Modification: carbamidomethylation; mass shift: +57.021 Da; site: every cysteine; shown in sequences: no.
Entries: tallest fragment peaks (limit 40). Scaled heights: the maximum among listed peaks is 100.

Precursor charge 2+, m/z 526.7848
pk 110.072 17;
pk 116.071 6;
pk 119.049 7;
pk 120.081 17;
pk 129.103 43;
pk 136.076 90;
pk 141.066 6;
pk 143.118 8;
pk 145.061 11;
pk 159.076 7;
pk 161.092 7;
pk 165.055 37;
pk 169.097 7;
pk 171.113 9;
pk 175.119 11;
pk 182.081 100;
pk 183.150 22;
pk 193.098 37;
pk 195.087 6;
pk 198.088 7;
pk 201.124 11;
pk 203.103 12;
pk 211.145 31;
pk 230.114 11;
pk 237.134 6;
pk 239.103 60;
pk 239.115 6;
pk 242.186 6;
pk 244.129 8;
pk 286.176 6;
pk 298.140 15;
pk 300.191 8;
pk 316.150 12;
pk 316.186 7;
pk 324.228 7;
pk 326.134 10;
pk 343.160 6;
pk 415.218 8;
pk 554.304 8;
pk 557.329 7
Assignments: y1 182.081; y2 239.103; y3 326.134; b2 242.186; b5 557.329; internal-DSL-H2O 298.140; internal-SLV 300.191; internal-DSL 316.150; internal-DSLV 415.218; imm. Y 136.076
Best match: LKDSLVASGY
Certainty: 99%
Modified residues: none | Elemental formula: C47H77N11O16 | Precursor error: +0.1 ppm | Intensity explained: 45% | Bonds covered: 5 of 9 | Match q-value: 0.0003 | Protein's organism: Macrostomum lignano | Precursor neutral mass: 1051.555 Da | Residues the ladder does not order: L1-K2, D3-L5, V6-A7

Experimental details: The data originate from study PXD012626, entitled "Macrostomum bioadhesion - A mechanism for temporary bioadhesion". The analysed material came from Macrostomum lignano. The sample: strain: DV1. Digestion of the proteins employed trypsin. Acquisition details: instrument Q Exactive, fragmentation HCD.